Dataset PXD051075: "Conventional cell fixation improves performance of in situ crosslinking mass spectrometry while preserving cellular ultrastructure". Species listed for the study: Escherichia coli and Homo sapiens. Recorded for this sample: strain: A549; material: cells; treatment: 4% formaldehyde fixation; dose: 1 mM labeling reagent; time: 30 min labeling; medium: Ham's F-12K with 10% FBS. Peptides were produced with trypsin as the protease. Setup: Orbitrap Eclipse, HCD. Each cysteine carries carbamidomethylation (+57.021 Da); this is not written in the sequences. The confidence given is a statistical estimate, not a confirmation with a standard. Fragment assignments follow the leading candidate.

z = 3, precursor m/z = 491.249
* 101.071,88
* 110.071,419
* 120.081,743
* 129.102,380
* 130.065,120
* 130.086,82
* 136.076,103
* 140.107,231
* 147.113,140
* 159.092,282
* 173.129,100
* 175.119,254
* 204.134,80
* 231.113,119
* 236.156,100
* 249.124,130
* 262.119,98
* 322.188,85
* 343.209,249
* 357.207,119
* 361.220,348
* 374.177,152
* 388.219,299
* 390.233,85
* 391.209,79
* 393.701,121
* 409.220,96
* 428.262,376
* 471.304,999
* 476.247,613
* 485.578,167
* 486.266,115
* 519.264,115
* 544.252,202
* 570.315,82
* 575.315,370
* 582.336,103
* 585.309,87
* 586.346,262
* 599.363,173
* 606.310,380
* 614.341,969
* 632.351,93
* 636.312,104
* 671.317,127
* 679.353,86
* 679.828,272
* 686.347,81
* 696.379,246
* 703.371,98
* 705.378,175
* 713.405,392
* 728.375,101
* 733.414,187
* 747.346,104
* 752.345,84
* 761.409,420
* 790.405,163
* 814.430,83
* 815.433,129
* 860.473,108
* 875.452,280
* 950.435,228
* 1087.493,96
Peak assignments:
| m/z | ion |
|---|---|
| 101.07 | imm(Q) |
| 110.07 | imm(H) |
| 173.13 | a_2 |
| 175.12 | y_1 |
| 343.21 | y_3-H2O |
| 361.22 | y_3 |
| 391.21 | int SK[Propionyl]H-H2O |
| 409.22 | int SK[Propionyl]H |
| 476.25 | y_4 |
| 485.58 | precursor-NH3^3 |
| 544.25 | y_9^2 |
| 575.32 | y_5 |
| 636.31 | y_10^2 |
| 671.32 | y_11-NH3^2 |
| 679.83 | y_11^2 |
| 686.35 | y_6-NH3 |
| 703.37 | y_6 |
| 752.35 | b_6-NH3 |
| 790.41 | y_7 |
| 950.44 | y_8 |
| 1087.49 | y_9 |
Proposed sequence: LSK[Propionyl]HCSQVDSVR [very likely]
Mods: propionylation on K3
Chemical formula: C60H102N20O21S
Calculated mass: 1470.7249 Da
Cleavages seen: 10 of 11
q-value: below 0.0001
Order not shown by the fragments: S10-V11